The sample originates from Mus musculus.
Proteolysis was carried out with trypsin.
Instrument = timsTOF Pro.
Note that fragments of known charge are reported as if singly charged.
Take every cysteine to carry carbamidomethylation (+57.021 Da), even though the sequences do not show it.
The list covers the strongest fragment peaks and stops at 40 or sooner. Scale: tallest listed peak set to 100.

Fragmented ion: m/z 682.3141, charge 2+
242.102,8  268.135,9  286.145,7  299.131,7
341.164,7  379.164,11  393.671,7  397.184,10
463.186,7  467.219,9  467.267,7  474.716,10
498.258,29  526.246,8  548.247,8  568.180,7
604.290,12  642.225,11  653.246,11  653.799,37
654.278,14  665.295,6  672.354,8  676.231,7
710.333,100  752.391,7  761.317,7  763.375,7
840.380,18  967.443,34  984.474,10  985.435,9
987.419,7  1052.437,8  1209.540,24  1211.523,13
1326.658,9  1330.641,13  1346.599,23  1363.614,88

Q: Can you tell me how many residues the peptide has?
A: 12 residues in total.

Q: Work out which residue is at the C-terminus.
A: R, that is, arginine.

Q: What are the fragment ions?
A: 498.26 -> y3; 710.33 -> y5; 967.44 -> y7; 548.25 -> y8++; 1209.54 -> y10; 653.80 -> y11++; 397.18 -> b5; 654.28 -> b7; 1052.44 -> b10; 1363.61 -> prec

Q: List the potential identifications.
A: GPGGQQEPDWHR
Probability: 99%

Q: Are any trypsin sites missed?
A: Zero.

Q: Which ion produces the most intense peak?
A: Ion: y5. m/z: 710.333. Corresponds to the last 5 residues (PDWHR), charge 1+.